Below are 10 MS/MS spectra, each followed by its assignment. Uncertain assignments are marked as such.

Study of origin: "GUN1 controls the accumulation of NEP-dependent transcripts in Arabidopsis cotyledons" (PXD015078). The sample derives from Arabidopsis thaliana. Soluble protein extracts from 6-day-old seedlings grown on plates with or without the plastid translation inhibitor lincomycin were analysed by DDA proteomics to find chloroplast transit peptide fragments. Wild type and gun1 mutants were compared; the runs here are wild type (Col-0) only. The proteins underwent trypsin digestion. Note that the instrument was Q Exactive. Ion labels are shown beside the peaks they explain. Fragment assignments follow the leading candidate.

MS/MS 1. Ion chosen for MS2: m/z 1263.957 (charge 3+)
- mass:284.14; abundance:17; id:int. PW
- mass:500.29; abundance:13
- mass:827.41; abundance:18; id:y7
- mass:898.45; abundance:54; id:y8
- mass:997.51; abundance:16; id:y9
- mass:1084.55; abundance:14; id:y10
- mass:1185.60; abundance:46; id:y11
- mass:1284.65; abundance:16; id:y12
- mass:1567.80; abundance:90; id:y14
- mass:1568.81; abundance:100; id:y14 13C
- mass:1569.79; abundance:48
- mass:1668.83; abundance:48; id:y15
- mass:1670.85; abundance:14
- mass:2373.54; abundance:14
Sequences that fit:
  SGVGGGISDVYGEDSATLDQLVTPWVTSVASGYTLMR with an M+1 precursor [60%]

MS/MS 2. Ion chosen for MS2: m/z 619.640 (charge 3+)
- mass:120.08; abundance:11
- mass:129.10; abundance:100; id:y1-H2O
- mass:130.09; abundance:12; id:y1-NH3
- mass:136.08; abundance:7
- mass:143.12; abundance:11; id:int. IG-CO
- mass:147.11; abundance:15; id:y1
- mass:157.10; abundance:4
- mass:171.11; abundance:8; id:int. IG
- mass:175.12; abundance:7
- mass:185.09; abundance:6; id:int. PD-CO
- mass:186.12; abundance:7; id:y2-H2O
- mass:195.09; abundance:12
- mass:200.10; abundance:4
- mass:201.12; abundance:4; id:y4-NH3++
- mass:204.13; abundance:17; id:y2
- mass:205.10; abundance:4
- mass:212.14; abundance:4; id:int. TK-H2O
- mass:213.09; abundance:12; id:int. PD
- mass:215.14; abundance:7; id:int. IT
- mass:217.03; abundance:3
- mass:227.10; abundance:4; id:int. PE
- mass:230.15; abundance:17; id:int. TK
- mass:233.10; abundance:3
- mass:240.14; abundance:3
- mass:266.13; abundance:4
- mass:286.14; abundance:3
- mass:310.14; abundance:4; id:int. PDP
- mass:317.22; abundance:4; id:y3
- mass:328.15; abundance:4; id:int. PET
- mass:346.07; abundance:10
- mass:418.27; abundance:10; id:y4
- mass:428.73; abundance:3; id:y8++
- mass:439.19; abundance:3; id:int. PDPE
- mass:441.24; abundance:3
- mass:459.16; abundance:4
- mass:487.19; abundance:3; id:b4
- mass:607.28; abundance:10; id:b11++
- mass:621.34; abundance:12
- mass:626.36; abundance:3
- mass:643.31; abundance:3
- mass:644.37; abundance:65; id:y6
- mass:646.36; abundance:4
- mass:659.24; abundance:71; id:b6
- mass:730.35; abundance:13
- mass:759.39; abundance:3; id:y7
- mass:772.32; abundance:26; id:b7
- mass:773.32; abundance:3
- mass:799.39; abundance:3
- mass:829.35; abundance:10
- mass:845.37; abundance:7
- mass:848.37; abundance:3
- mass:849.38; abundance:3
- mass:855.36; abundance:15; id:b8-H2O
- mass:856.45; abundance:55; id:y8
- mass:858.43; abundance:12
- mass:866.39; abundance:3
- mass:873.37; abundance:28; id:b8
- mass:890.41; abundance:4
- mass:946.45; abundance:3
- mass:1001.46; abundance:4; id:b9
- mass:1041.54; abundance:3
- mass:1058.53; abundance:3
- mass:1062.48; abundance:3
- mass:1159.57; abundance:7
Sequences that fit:
  M(+15.99)D(-18.01)EIGDITKPDPETLGK [40%]
  M(+15.99)DE(-18.01)IGDITKPDPETLGK [30%]
  M(+15.99)DEIGD(-18.01)ITKPDPETLGK [15%]
The peaks do not settle the modification site.

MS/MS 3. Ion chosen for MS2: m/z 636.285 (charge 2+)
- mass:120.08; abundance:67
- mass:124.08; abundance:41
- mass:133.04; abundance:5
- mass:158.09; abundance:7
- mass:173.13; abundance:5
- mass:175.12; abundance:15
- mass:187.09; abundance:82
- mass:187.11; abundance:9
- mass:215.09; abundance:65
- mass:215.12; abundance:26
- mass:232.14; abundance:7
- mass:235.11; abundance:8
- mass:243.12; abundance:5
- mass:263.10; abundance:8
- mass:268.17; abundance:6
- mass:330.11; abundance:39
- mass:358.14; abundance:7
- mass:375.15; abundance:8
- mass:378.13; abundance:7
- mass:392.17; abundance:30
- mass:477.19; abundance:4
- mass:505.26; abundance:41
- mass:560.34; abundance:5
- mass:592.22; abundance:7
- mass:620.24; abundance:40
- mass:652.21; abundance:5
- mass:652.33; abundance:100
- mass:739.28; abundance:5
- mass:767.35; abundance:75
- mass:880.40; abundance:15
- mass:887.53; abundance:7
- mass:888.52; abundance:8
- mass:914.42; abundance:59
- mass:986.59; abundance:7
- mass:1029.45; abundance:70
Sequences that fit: no confident match

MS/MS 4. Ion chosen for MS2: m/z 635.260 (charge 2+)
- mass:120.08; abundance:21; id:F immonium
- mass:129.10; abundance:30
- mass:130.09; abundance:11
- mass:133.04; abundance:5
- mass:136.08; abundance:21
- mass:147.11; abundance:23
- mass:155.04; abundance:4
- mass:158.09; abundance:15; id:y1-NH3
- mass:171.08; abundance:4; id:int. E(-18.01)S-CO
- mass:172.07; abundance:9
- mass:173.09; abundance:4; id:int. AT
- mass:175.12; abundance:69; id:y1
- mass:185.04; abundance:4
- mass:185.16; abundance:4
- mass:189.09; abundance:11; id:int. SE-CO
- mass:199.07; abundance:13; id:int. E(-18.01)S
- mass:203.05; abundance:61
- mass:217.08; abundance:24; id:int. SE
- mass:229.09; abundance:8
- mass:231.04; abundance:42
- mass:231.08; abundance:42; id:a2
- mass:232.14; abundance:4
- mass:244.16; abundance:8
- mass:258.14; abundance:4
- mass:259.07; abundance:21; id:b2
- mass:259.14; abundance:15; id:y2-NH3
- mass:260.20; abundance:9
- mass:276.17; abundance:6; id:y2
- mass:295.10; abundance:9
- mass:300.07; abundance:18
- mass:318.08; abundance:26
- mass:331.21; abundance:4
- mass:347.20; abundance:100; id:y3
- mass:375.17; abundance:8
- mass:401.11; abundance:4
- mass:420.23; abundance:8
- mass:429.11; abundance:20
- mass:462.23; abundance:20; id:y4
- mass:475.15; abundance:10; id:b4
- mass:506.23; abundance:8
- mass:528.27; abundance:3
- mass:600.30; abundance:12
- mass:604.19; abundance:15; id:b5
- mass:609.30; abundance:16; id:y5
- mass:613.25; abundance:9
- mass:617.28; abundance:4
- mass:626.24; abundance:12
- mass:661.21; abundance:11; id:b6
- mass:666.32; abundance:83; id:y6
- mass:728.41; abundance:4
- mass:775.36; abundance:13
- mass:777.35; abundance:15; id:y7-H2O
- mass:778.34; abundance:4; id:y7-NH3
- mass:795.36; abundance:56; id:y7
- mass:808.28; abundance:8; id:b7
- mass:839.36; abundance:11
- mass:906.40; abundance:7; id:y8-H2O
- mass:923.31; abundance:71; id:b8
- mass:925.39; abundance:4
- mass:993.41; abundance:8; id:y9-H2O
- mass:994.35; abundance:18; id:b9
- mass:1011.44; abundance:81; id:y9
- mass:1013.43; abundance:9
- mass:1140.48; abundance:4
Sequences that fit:
  M(+15.99)E(-18.01)SEEGFDATR [90%]
Molecular formula: C51H76N14O22S
Intensity explained: 64%
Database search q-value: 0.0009

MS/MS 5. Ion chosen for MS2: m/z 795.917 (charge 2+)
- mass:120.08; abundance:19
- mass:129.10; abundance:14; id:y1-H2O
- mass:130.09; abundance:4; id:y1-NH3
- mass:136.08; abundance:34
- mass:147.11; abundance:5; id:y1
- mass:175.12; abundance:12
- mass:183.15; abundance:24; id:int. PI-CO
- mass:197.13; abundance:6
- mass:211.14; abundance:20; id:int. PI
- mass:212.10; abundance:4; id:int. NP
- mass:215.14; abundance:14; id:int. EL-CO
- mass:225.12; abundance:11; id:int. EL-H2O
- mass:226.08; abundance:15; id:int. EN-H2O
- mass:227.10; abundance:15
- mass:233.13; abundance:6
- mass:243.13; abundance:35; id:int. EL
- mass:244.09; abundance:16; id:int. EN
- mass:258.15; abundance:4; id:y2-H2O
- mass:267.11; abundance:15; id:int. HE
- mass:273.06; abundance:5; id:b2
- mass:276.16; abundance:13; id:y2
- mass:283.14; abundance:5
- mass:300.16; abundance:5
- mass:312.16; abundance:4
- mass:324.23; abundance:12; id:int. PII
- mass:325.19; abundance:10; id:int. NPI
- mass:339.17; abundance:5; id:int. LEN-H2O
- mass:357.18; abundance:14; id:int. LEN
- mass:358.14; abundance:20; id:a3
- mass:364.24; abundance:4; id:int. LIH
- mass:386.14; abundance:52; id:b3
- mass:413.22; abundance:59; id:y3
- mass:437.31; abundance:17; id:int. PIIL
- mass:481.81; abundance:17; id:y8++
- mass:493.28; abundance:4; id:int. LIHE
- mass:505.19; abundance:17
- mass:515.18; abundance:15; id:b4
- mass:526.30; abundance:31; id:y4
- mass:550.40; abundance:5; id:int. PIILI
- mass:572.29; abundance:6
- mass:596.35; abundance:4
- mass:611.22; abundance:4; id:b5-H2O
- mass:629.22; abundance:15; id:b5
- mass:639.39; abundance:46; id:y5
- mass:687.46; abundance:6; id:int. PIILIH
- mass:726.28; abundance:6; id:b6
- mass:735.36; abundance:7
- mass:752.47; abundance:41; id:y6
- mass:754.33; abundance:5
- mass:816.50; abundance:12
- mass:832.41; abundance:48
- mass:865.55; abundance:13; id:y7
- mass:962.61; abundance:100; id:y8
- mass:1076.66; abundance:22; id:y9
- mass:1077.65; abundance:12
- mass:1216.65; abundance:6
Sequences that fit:
  C(+39.99)ELENPIILIHEK [75%]

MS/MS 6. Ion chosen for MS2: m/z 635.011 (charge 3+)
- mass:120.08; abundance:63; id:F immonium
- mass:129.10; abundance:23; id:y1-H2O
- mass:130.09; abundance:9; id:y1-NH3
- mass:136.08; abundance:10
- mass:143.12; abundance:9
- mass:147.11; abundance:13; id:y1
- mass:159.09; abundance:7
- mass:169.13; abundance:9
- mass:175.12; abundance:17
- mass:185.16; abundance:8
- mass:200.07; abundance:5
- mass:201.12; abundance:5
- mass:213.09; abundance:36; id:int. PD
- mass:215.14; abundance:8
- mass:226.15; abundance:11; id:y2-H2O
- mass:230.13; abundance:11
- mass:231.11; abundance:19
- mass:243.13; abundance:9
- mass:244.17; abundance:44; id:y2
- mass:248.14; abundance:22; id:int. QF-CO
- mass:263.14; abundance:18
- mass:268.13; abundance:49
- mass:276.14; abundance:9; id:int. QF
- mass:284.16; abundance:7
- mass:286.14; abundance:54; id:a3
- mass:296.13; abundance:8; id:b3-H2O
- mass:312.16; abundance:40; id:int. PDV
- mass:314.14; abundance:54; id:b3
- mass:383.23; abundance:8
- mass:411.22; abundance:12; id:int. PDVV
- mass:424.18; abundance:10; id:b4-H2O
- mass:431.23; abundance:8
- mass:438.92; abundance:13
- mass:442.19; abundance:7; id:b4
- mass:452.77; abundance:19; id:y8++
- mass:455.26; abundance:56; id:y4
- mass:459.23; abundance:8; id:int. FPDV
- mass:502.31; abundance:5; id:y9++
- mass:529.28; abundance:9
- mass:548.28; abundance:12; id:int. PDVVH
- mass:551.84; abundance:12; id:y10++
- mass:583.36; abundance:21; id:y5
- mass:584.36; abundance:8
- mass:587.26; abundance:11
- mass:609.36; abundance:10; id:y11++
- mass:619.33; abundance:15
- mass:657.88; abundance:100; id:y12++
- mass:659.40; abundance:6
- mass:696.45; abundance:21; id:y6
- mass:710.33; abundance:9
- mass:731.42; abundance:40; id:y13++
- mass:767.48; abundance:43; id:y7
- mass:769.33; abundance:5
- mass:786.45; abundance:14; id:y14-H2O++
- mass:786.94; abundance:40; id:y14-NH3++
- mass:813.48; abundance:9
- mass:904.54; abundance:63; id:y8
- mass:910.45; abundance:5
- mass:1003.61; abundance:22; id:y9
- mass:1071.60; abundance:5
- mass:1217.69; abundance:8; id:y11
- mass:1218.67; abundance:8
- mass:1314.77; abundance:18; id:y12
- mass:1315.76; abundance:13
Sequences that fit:
  (+27.99)-DGIQFPDVVHALKPNPK [60%]

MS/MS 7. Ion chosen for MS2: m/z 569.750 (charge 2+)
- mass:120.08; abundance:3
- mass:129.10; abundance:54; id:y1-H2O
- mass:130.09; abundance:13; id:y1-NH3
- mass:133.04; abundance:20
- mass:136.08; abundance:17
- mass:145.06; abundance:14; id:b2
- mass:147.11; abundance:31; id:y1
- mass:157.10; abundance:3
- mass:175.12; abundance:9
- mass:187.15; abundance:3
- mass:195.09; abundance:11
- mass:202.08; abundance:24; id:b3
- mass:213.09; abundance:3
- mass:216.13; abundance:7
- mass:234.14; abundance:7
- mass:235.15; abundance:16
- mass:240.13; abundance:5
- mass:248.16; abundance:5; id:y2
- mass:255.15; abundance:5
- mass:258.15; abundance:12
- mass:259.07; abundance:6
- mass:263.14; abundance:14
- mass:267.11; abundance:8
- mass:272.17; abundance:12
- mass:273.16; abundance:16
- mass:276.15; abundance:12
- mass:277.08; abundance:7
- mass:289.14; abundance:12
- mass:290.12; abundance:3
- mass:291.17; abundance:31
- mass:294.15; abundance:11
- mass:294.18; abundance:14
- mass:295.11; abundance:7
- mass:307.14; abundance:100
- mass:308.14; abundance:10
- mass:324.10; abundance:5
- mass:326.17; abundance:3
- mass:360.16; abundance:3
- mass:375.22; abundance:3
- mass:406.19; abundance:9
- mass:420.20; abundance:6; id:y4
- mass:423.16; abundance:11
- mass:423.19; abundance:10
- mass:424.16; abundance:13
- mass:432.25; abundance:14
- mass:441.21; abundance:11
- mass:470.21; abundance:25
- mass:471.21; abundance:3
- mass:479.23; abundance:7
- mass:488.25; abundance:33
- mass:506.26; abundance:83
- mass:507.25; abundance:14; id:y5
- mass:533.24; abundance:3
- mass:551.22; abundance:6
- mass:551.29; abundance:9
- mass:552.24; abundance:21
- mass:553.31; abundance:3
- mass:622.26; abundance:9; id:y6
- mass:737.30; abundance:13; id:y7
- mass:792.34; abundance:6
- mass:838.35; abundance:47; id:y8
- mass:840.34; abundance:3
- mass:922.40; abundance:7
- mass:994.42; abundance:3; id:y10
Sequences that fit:
  SGGVTDDSGS(+27.99)TK [75%]
  SGGVTDDS(+27.99)GSTK [10%]
  SGGVTDDSGST(+27.99)K [5%]
The peaks do not settle the modification site.

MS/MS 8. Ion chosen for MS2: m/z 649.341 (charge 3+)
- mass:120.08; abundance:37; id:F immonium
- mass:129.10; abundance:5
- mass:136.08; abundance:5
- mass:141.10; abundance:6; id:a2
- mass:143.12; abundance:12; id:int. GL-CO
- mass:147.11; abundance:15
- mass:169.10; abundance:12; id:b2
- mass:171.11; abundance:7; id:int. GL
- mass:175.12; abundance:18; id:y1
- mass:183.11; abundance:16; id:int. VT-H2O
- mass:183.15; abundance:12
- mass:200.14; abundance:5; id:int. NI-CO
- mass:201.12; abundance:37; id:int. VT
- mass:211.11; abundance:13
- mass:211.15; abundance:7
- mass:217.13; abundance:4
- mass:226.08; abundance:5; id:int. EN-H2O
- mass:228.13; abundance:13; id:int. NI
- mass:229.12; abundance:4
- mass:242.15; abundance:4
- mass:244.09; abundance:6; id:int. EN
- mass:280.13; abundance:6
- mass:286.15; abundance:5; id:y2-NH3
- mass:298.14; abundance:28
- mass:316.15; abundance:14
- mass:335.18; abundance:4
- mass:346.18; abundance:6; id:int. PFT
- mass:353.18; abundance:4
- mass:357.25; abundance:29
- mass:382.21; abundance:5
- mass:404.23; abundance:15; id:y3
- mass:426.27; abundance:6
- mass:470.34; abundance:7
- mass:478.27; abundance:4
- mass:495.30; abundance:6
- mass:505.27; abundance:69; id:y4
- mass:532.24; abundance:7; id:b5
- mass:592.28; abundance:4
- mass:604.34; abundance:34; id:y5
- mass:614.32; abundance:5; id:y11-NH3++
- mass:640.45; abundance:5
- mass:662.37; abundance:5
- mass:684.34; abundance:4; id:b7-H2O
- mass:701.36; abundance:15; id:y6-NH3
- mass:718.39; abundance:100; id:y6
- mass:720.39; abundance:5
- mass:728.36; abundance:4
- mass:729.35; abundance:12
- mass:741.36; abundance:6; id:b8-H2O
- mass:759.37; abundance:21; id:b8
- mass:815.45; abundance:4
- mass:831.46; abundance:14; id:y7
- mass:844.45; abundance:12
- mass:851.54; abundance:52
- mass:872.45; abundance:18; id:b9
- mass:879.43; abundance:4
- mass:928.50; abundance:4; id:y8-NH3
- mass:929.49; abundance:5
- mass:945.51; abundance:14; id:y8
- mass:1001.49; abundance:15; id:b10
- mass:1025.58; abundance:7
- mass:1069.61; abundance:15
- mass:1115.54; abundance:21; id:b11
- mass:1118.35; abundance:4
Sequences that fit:
  APFTN(+0.98)GLGLENINVTTQR [95%]
Molecular formula: C84H136N24O29
Intensity explained: 63%
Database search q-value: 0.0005

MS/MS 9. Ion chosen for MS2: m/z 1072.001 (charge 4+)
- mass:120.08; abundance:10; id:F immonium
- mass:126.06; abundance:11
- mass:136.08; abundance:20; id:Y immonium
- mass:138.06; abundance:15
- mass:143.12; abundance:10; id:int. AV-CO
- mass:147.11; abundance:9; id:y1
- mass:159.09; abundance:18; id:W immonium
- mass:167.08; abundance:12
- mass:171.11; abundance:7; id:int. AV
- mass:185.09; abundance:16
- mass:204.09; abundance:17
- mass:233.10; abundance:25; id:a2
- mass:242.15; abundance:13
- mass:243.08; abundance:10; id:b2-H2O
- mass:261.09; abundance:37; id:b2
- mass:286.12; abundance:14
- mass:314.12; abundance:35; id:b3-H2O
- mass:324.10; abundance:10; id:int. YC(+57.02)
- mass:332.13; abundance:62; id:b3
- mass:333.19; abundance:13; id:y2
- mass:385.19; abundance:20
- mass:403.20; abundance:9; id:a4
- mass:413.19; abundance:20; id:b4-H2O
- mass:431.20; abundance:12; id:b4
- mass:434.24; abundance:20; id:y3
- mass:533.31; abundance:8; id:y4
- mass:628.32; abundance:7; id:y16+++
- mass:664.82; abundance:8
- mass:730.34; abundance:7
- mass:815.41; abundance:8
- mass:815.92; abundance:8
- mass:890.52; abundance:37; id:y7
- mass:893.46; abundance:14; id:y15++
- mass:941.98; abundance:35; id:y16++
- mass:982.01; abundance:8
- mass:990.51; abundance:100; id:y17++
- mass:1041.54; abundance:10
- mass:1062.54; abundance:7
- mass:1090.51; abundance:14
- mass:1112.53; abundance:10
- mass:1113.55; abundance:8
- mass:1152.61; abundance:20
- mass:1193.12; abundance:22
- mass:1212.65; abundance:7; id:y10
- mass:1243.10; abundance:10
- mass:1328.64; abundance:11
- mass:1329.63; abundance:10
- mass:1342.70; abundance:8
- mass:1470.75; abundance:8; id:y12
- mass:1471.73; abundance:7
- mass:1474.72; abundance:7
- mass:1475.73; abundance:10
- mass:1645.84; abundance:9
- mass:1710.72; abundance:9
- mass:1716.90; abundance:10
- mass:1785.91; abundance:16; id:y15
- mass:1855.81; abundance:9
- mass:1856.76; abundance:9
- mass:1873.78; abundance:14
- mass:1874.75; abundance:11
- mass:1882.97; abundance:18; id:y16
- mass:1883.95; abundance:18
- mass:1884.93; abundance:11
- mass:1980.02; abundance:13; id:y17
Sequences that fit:
  EMAVYC(+57.02)FDTLVSHYNNEETPPPAFEEANHPLFVTWK with an M+2 precursor [90%]
Molecular formula: C196H276N46O59S2
Intensity explained: 59%
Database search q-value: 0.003

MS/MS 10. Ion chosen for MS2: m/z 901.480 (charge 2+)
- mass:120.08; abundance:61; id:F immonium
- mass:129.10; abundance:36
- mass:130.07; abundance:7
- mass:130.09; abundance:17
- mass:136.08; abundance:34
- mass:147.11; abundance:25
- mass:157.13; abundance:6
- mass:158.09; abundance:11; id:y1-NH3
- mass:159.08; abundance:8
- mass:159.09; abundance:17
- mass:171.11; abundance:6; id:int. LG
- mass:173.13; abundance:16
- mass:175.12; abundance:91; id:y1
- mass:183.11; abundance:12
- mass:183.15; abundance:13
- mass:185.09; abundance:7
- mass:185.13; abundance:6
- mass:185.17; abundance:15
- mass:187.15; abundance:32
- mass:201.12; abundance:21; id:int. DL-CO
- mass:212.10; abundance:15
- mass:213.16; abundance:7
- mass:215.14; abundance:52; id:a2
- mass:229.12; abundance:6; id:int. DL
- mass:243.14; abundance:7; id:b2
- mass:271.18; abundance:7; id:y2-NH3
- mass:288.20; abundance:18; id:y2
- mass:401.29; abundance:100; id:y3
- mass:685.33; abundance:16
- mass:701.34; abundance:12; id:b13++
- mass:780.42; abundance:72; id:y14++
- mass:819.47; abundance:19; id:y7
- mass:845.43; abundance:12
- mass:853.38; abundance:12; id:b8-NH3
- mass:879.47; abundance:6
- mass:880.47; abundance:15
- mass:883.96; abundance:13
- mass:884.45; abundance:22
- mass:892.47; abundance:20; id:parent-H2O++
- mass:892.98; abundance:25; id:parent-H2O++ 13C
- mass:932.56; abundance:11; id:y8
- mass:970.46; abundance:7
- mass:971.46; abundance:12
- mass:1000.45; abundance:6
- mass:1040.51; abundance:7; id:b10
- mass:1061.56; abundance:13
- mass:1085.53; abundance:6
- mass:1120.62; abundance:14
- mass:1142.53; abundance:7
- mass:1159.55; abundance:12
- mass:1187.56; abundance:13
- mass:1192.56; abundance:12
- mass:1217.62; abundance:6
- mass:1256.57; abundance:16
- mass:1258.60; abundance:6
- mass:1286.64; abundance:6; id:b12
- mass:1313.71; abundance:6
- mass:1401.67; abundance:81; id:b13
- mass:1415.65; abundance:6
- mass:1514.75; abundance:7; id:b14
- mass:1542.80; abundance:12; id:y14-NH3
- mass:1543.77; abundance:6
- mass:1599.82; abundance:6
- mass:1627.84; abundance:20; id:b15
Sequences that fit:
  LEGD(-18.01)RESTLGFVDLLR [25%]
  LEGDRE(-18.01)STLGFVDLLR [20%]
  LEGDRES(-18.01)TLGFVDLLR [20%]
  LEGDREST(-18.01)LGFVDLLR [20%]
The peaks do not settle the modification site.